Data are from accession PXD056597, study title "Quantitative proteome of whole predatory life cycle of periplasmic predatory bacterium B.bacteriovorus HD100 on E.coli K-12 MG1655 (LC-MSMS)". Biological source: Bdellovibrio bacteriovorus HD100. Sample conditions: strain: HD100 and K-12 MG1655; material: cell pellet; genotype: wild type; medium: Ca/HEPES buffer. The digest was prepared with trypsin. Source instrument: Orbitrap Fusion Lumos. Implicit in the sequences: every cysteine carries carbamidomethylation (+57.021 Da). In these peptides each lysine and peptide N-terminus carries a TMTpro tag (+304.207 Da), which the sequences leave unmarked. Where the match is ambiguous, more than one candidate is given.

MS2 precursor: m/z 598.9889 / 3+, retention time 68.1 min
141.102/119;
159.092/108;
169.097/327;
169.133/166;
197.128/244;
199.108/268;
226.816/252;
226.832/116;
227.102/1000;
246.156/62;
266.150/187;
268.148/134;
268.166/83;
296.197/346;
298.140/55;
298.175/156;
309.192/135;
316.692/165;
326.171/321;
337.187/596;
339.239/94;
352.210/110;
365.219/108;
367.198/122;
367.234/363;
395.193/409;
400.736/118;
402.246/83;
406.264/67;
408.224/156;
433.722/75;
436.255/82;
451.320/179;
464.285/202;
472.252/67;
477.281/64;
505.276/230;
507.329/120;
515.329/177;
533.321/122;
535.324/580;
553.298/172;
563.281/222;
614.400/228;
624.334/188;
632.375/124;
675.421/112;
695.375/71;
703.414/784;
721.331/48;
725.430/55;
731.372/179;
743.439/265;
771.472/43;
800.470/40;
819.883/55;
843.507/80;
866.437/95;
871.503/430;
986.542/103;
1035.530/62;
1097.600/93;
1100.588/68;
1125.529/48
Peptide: TM[+15.9949]AANGWEVIQVR, good
Modified residues: oxidation on M2 | Formula: C72[13C]7H128N20[15N]2O23S | Share of listed intensity explained: 14% | Backbone bonds with an ion: 10 of 12 | Stretches of unproven order: Q11-R13
Peak assignments: imm. W (159.092) | y3 (402.246) | b1 (406.264) | y4 (515.329) | b2 (553.298) | y5 (614.400) | b3 (624.334) | b4 (695.375) | y6-H2O (725.430) | y6 (743.439) | b6 (866.437) | y8 (986.542) | y9 (1100.588)